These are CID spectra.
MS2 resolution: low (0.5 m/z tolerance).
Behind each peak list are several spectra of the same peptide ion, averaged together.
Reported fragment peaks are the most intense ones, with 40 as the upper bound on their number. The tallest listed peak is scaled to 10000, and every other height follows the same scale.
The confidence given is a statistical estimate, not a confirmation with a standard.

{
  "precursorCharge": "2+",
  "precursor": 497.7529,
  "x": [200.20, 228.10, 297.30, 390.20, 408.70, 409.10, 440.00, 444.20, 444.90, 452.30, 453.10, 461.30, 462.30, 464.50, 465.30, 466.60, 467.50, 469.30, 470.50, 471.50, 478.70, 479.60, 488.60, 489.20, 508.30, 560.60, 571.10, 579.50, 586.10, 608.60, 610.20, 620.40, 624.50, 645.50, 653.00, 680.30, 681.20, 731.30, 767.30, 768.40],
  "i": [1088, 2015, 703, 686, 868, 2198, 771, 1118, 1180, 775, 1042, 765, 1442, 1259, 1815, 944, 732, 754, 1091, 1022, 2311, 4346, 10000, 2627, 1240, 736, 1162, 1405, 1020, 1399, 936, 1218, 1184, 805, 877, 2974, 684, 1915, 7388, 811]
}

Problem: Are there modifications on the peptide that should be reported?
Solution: Yes, report oxidation on M8.

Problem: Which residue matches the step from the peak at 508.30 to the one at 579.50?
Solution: Observed 71.20, residue mass 71.04, matched to alanine (A).

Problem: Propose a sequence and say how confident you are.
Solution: NLSTAVSM[+15.9949]R, almost certain

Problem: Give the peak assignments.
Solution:
200.20: a2
228.10: b2
297.30: b3-H2O
409.10: y3
469.30: b5-H2O
488.60: precursor-H2O++
508.30: y4
579.50: y5
586.10: b6
680.30: y6
681.20: y6 isotope
767.30: y7
768.40: y7 isotope

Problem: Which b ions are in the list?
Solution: b2 and b6.

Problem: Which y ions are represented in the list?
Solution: y3, y4, y5, y6 and y7.

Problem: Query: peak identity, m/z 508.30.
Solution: The annotation at m/z 508.30 is y4, which stands for the last 4 residues (VSMR), charge 1+.